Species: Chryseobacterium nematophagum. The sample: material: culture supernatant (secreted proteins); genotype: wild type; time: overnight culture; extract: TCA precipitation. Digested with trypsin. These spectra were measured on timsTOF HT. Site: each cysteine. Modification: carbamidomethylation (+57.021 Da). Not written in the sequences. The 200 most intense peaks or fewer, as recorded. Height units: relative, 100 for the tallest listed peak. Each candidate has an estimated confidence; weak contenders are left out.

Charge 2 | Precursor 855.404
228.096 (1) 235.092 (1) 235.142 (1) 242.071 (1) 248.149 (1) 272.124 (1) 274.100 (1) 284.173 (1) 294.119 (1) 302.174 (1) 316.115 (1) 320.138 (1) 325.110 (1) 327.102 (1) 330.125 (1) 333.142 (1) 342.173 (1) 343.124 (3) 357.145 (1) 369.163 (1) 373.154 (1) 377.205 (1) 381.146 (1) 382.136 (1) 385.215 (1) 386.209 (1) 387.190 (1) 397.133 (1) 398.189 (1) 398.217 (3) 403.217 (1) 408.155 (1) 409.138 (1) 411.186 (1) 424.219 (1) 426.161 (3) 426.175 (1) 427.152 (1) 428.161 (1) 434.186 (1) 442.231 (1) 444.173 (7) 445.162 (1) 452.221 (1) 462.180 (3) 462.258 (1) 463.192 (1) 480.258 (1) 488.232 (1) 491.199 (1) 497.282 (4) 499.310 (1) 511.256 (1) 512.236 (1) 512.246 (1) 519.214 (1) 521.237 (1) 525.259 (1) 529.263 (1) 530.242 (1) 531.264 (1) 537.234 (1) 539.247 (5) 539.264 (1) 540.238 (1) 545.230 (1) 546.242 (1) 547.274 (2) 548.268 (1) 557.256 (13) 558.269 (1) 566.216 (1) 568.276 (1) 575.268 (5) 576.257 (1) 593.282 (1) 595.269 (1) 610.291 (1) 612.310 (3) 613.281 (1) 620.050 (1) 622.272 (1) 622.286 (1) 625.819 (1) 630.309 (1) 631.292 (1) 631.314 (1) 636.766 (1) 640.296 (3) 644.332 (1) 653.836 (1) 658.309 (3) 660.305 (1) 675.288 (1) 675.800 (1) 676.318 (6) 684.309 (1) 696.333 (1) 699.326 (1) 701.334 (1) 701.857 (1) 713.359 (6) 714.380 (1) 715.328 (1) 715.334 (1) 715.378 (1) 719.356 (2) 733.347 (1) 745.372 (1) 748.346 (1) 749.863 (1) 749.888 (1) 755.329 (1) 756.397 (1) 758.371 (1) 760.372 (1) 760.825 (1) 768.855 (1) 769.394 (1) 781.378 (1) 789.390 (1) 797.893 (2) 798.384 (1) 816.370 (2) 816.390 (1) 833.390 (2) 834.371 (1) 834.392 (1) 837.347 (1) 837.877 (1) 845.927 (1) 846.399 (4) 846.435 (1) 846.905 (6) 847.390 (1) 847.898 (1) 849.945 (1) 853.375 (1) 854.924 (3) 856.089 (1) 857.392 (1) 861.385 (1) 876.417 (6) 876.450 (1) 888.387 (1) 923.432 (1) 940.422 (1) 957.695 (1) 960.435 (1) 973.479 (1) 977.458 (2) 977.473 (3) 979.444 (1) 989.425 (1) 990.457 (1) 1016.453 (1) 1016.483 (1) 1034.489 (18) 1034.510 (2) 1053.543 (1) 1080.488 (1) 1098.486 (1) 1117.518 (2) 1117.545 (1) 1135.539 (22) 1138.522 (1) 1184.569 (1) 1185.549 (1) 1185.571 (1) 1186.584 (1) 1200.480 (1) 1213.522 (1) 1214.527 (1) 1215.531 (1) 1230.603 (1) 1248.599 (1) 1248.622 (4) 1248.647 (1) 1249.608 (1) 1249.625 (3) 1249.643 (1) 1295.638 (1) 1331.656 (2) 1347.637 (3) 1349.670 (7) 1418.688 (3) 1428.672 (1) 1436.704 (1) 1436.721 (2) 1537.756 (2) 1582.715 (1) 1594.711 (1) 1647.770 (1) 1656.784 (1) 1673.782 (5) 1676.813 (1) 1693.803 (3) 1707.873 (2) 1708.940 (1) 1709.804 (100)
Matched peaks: 284.173 y2; 398.217 y3; 497.282 y4; 612.310 y5; 713.359 y6; 876.417 y7; 977.473 y8; 1034.489 y9; 1135.539 y10; 568.276 y10 2+; 1248.622 y11; 1349.670 y12; 1436.721 y13; 1537.756 y14; 797.893 y15 2+; 274.100 b3; 462.180 b5; 575.268 b6; 676.318 b7; 733.347 b8; 834.371 b9; 1098.486 b11; 1213.522 b12; 480.258 y4-NH3; 696.333 y6-NH3; 960.435 y8-NH3; 1016.483 y9-H2O; 1117.518 y10-H2O; 1230.603 y11-H2O; 1331.656 y12-H2O; 1418.688 y13-H2O; 760.372 y14-H2O 2+; 789.390 y15-NH3 2+; 343.124 b4-H2O; 444.173 b5-H2O; 445.162 b5-NH3; 557.256 b6-H2O; 658.309 b7-H2O; 715.328 b8-H2O; 816.370 b9-H2O; 979.444 b10-H2O; 1080.488 b11-H2O; 434.186 a5; 547.274 a6; 846.399 precursor-H2O 2+; 846.905 precursor-NH3 2+; 1709.804 precursor; 302.174 internal-STI; 403.217 internal-TSTI; 1214.527 b12 isotope; 1215.531 b12 2nd isotope; 1249.625 y11 isotope
Match: N[Deamidated]GTSTITGTYTDVNHK
Probability: 0.99
PTMs: deamidation on N1; Theoretical neutral mass: 1708.7904 Da; Cleavages seen: 14 of 15; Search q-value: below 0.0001; Measured neutral mass: 1708.793 Da